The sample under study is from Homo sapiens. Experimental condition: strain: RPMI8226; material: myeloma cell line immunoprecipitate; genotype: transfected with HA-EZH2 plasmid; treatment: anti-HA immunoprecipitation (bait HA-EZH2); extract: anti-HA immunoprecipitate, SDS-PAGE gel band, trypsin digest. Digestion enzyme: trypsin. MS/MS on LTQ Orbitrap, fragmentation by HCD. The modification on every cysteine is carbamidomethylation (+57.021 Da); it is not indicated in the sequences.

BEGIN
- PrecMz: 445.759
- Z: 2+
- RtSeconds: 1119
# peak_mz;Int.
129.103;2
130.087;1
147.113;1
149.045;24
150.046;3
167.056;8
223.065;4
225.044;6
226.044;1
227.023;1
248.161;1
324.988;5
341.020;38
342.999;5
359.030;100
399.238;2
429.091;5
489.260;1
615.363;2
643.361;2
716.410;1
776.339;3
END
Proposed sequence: RELPFTK [highly likely, 90%]
Mods: none; Molecular formula: C41H67N11O11; Explained intensity: 6%; Backbone bonds with an ion: 3 of 6; Neutral mass: 889.503 Da; Order not shown by the fragments: R1-L3, P4-F5
Assignments:
y1-H2O 129.10
y1-NH3 130.09
y1 147.11
y2 248.16
b3 399.24
a5 615.36
b5 643.36
y6-H2O 716.41